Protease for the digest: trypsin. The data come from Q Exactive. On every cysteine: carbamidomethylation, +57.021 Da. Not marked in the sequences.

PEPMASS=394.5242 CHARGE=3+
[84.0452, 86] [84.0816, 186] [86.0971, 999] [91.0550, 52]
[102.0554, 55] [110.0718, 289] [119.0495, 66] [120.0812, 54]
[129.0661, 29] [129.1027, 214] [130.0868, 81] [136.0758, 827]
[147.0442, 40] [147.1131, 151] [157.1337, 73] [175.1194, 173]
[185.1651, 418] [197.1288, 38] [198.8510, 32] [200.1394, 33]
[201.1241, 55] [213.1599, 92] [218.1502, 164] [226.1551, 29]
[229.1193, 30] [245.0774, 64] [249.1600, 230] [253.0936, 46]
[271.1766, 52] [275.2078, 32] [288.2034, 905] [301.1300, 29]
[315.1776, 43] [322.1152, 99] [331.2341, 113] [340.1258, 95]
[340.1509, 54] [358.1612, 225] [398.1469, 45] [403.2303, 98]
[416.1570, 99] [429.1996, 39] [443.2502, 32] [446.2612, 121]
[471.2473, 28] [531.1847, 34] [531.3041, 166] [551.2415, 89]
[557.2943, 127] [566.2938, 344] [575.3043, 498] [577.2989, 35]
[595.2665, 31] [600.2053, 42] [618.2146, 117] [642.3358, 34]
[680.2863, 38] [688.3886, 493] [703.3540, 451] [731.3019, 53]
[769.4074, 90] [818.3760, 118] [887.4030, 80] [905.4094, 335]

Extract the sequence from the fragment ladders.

At charge 3+, a precursor m/z of 394.5242 gives a neutral mass of 1180.551 Da.

y series (read from the C-terminus; start 19.018, water plus a proton):
y1 175.1194: +156.1016 = R
y2 288.2034: +113.0840 = L/I
y3 403.2303: +115.0269 = D
y4 566.2938: +163.0635 = Y
y5 703.3540: +137.0602 = H
y6 818.3760: +115.0220 = D
y7 905.4094: +87.0334 = S
From the end of the y ladder to the whole peptide (MH+): 276.15 = perhaps L/I + Y (order unknown)

Together the steps give [276.15]SDHYDLR, with each open stretch written as its mass. L stands for leucine or isoleucine, which have the same mass.

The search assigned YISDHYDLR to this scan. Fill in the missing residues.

276.15 Da is YI, whose residues add up to 276.147.
Whole peptide: calculated 1180.551 Da, measured 1180.551.

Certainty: firm, 99%
Peaks accounted for:
86.0971 → immonium L/I
288.2034 → y2+
136.0758 → immonium Y
703.3540 → y5+
566.2938 → y4+
905.4094 → y7+
110.0718 → immonium H
249.1600 → a2+
175.1194 → y1+
818.3760 → y6+
322.1152 → internal-SDH-H2O
416.1570 → internal-DHY
403.2303 → y3+
340.1258 → internal-SDH
887.4030 → y7-H2O+
201.1241 → internal-IS
271.1766 → y2-NH3+
253.0936 → internal-DH
531.1847 → internal-DHYD
229.1193 → internal-DL
301.1300 → internal-HY